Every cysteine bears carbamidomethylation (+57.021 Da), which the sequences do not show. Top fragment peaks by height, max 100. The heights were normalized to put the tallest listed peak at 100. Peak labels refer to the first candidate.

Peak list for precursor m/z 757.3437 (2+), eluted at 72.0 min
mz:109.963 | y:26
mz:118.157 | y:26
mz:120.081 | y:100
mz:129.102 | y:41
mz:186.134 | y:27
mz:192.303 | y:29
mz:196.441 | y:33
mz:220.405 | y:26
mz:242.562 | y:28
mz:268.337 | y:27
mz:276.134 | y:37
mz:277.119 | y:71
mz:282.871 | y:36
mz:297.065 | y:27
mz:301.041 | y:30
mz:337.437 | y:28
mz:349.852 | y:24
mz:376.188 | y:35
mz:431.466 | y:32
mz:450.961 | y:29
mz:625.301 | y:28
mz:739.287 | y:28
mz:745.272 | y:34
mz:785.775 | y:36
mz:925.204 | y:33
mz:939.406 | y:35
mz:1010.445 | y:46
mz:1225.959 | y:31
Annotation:
739.287 → y6+
939.406 → y8+ +SL
1010.445 → y9+ +A
276.134 → b3+ +GAF
129.102 → y1-H2O+
376.188 → internal-FEV
120.081 → immonium F
Top hit: GAFEVASLCDETSK
Estimated confidence: 90%
Mods: only the fixed ones; Molecular formula: C63H100N16O25S; Theoretical neutral mass: 1512.6766 Da; Taxon: Sparus aurata; Observed mass: 1512.673 Da; Residues the ladder does not order: G1-F3, E4-V5, S7-L8, C9-K14

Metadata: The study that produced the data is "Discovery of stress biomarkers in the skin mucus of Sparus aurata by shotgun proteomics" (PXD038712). Taxonomy: Sparus aurata. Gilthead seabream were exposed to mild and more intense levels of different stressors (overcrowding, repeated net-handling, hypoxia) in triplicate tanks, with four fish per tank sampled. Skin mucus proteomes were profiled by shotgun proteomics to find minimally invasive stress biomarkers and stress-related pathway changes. Digested with trypsin. The instrument in this experiment was Q Exactive.